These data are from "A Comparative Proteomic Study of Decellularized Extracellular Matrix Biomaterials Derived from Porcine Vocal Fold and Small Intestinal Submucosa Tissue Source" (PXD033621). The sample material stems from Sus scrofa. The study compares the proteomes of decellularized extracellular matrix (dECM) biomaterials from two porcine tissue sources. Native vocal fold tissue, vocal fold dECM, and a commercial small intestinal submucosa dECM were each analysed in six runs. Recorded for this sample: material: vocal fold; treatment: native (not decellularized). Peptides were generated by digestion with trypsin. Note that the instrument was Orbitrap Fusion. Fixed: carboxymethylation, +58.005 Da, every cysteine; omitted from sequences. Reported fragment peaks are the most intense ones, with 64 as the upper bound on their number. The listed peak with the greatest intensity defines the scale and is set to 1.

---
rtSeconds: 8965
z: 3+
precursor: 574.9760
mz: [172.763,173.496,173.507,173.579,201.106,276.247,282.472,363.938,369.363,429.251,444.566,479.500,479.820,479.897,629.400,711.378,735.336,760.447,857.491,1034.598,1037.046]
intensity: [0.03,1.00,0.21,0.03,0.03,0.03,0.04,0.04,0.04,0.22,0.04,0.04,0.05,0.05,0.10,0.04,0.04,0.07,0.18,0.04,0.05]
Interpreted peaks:
- y6, 629.40
- y7, 760.45
- y8, 857.49
- y8^2+, 429.25
- b6-H2O, 735.34
Candidate peptides:
1. IDFETFLPMLQAVAK, possible
Precursor neutral mass: 1721.906 Da